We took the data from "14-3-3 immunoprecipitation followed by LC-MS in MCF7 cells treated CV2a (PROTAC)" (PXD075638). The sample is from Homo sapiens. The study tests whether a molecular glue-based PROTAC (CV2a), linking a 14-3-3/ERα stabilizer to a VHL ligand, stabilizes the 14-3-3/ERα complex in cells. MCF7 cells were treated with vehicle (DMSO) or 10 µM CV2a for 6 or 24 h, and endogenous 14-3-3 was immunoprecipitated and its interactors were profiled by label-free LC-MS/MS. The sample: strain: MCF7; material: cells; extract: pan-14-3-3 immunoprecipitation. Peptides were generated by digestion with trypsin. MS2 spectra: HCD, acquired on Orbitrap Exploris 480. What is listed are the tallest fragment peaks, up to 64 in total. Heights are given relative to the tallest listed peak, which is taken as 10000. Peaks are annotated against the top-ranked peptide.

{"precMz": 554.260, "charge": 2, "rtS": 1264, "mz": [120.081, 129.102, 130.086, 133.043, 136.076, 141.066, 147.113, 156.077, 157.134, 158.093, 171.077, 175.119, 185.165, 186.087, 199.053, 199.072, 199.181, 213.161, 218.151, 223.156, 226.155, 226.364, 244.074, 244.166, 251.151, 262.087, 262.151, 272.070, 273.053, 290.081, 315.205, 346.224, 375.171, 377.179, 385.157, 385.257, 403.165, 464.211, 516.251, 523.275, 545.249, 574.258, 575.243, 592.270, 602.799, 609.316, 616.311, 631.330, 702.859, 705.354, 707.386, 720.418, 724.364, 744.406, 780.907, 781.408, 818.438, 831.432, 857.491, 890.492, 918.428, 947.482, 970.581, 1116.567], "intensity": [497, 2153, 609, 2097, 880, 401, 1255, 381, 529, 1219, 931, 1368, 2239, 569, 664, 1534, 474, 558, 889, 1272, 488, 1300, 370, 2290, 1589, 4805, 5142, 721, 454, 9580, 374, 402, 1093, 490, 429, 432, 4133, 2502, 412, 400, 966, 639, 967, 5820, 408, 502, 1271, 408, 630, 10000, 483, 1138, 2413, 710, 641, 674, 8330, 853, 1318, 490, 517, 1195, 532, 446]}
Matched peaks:
- 705.354: y6
- 290.081: b2
- 818.438: y7
- 592.270: y5
- 262.151: y2
- 262.087: a2
- 403.165: b3
- 464.211: y4
- 133.043: a1
- 175.119: y1
- 158.093: y1-17
- 947.482: y8
- 375.171: a3
- 575.243: y5-17
- 545.249: prec-18^2+
- 272.070: b2-18
- 574.258: y5-18
- 377.179: y3
- 385.157: b3-18
- 516.251: b4
Peptide call: C[Carbamidomethyl]EILQSDSR
Match probability: 0.99
Could also be: none
Modified residues: carbamidomethylation on C1 | Bond coverage: 8 of 8 | Source protein: Kelch-like ECH-associated protein 1 (KEAP1, Q14145) | Measured neutral mass: 1106.505 Da | Order taken from the database: none
Likely also present: HLLKPWDAK, charge 2, m/z 554.32; its peaks: y1 147.113, y2 218.151, b2 251.151, y5 616.311, y6 744.406, y7 857.491, b7 890.492